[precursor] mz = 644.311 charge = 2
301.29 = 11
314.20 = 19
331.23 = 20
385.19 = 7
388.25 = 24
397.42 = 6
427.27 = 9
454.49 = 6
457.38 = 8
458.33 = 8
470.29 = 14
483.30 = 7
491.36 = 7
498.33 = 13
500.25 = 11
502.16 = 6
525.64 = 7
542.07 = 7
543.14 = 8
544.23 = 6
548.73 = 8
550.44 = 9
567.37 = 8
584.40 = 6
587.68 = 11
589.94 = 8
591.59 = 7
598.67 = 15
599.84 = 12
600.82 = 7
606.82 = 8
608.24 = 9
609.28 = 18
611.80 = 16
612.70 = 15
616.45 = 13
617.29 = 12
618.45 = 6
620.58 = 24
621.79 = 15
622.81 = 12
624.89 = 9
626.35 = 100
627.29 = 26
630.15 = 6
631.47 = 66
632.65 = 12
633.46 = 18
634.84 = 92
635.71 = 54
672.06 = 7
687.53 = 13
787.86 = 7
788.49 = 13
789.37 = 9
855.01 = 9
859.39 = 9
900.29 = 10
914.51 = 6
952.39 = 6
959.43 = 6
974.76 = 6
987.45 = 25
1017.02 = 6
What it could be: {"GEQNATADLSPGK": "95%"}
Elemental formula: C52H86N16O22
Calculated mass: 1286.6103 Da
Backbone bonds with an ion: 6 of 12
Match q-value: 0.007
From protein: AIG1-type G domain-containing protein (KP509_01G052900, A0A8T2VGX8)
Measured neutral mass: 1286.607 Da
Order not shown by the fragments: G1-N4, D8-L9, P11-K13
What each peak is:
301.29 = 11 y3
314.20 = 19 none
331.23 = 20 none
385.19 = 7 none
388.25 = 24 y4
397.42 = 6 none
427.27 = 9 none
454.49 = 6 none
457.38 = 8 none
458.33 = 8 none
470.29 = 14 none
483.30 = 7 none
491.36 = 7 none
498.33 = 13 none
500.25 = 11 b5
502.16 = 6 none
525.64 = 7 none
542.07 = 7 none
543.14 = 8 none
544.23 = 6 none
548.73 = 8 none
550.44 = 9 none
567.37 = 8 none
584.40 = 6 b6-NH3
587.68 = 11 none
589.94 = 8 none
591.59 = 7 none
598.67 = 15 none
599.84 = 12 none
600.82 = 7 none
606.82 = 8 none
608.24 = 9 none
609.28 = 18 none
611.80 = 16 none
612.70 = 15 none
616.45 = 13 y6
617.29 = 12 none
618.45 = 6 none
620.58 = 24 none
621.79 = 15 none
622.81 = 12 none
624.89 = 9 none
626.35 = 100 none
627.29 = 26 none
630.15 = 6 none
631.47 = 66 none
632.65 = 12 none
633.46 = 18 none
634.84 = 92 prec-H2O^2
635.71 = 54 none
672.06 = 7 none
687.53 = 13 y7
787.86 = 7 none
788.49 = 13 y8
789.37 = 9 y8 iso1
855.01 = 9 none
859.39 = 9 y9
900.29 = 10 none
914.51 = 6 none
952.39 = 6 none
959.43 = 6 none
974.76 = 6 none
987.45 = 25 b10
1017.02 = 6 none

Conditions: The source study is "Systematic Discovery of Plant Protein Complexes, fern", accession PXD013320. Sample origin: Ceratopteris richardii. The sample: run type: fraction series; material: frond extract; extract: native extract, size exclusion chromatography. Digestion of the proteins employed trypsin. Data acquired on Orbitrap Fusion. Fragment m/z values are accurate only to about 0.5.